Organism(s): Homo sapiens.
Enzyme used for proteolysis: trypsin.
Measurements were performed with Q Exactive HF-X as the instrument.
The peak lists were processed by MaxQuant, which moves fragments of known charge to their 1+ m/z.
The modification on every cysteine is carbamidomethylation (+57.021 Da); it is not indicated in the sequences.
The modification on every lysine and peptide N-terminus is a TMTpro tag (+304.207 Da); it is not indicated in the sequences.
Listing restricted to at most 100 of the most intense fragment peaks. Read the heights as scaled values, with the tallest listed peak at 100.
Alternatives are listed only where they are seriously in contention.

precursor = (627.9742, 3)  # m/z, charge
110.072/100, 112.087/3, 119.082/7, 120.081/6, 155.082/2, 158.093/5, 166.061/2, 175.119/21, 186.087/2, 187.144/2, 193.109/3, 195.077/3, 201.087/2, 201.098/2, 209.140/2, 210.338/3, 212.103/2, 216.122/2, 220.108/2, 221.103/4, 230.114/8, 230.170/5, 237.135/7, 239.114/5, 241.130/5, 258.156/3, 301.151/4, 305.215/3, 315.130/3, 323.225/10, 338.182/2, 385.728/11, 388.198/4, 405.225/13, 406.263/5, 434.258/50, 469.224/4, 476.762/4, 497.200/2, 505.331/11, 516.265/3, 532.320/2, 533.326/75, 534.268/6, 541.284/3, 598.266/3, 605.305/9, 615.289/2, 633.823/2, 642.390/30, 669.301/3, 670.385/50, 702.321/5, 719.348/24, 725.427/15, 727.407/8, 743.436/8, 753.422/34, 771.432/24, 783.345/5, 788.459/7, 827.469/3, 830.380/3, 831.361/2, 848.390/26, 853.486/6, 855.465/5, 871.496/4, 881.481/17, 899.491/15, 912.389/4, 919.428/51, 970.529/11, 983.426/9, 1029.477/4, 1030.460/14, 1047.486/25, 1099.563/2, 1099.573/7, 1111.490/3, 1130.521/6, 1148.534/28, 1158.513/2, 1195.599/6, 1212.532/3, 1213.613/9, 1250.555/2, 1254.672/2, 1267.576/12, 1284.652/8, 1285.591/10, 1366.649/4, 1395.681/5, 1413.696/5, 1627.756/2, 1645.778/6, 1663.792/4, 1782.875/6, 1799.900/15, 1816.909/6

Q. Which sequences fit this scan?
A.
1) EVHTQAENAEFM(ox)R | near certain, 99%

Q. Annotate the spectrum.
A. 110.072 = immonium H, 533.326 = b2, 919.428 = y8-CH4SO, 670.385 = b3, 434.258 = b1, 753.422 = b4-H2O, 642.390 = a3, 1148.534 = y10-CH4SO, 848.390 = y7-CH4SO, 1047.486 = y9-CH4SO, 771.432 = b4, 719.348 = y6-CH4SO, 175.119 = y1, 881.481 = b5-H2O, 899.491 = b5, 405.225 = y3-CH4SO, 505.331 = a2, 970.529 = b6, 1285.591 = y11-CH4SO, 605.305 = y5-CH4SO, 983.426 = y8, 1213.613 = b8, 743.436 = a4, 1284.652 = b9, 230.114 = int TQ, 237.135 = int VH, 1099.573 = b7, 1195.599 = b8-H2O, 534.268 = y4-CH4SO, 120.081 = immonium F, 783.345 = y6, 406.263 = a1, 158.093 = y1-NH3, 239.114 = int HT, 1413.696 = b10, 1395.681 = b10-H2O, 912.389 = y7, 476.762 = b6-H2O(2+), 301.151 = int TQA, 871.496 = a5, 221.103 = int HT-H2O, 469.224 = y3, 1212.532 = y10, 1111.490 = y9, 315.130 = int AEN, 669.301 = y5, 112.087 = immonium R-NH3, 258.156 = y2-CH4SO, 598.266 = y4, 541.284 = b7-H2O(2+), 305.215 = intact tag, 633.823 = b9-H2O(2+), 209.140 = int VH-CO, 186.087 = int NA, 201.087 = int AE, 212.103 = int TQ-H2O, 338.182 = int VHT

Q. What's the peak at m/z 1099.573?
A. You are looking at b7 at m/z 1099.573, which corresponds to the first 7 residues (EVHTQAE), charge 1+.

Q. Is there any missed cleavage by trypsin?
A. Zero missed sites.

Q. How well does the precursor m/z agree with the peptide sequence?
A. Calculated m/z 627.9743 implies an error of -0.2 ppm.

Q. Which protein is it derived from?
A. Heme oxygenase 1 (HMOX1, P09601), residues 23 to 35.